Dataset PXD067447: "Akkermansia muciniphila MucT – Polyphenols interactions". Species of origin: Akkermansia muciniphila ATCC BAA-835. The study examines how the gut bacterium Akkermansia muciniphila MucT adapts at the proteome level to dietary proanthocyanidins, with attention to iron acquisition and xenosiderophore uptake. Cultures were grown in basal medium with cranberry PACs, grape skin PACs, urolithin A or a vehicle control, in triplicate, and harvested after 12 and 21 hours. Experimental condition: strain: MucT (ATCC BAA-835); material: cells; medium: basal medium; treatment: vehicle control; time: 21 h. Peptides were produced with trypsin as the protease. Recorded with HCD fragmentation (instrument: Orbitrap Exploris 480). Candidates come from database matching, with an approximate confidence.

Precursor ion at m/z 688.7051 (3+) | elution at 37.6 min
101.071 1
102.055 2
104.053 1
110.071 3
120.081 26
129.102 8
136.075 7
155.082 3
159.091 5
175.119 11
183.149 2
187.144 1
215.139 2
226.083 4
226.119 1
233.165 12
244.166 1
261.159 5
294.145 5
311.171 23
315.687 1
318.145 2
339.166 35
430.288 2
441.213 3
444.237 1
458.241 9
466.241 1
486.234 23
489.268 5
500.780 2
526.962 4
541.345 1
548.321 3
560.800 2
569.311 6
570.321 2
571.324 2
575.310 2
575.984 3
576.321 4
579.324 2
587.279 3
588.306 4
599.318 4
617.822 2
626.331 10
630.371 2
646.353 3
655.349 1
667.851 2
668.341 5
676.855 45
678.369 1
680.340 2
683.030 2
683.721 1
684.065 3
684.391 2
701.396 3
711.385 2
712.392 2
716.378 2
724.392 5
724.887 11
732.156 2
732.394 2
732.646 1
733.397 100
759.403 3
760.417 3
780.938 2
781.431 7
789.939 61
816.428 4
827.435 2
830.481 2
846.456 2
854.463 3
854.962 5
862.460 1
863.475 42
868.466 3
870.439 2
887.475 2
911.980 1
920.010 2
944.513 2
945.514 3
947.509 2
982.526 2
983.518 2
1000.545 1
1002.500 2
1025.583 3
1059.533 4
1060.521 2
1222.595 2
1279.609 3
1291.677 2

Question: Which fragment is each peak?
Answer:
175.119	y1
430.288	y3
630.371	y5
315.687	y5^2+
759.403	y6
887.475	y7
444.237	y7^2+
1000.545	y8
500.780	y8^2+
569.311	y9^2+
626.331	y10^2+
676.855	y11^2+
733.397	y12^2+
789.939	y13^2+
863.475	y14^2+
575.984	y14^3+
920.010	y15^2+
226.083	b2
339.166	b3
486.234	b4
599.318	b5
870.439	y7-NH3
983.518	y8-NH3
560.800	y9-NH3^2+
617.822	y10-NH3^2+
667.851	y11-H2O^2+
668.341	y11-NH3^2+
724.392	y12-H2O^2+
724.887	y12-NH3^2+
780.938	y13-H2O^2+
781.431	y13-NH3^2+
854.463	y14-H2O^2+
854.962	y14-NH3^2+
311.171	a3
458.241	a4
571.324	a5
683.030	parent-NH3^3+
187.144	internal LT-CO
215.139	internal LT
233.165	internal IF-CO
261.159	internal IF
466.241	internal LTNH
101.071	imm(Q)
102.055	imm(E)
110.071	imm(H)
120.081	imm(F)
576.321	y14^3+ isotope

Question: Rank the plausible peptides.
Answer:
- [-17.0265]-QNIFILTNHLQEAEVRR, 0.99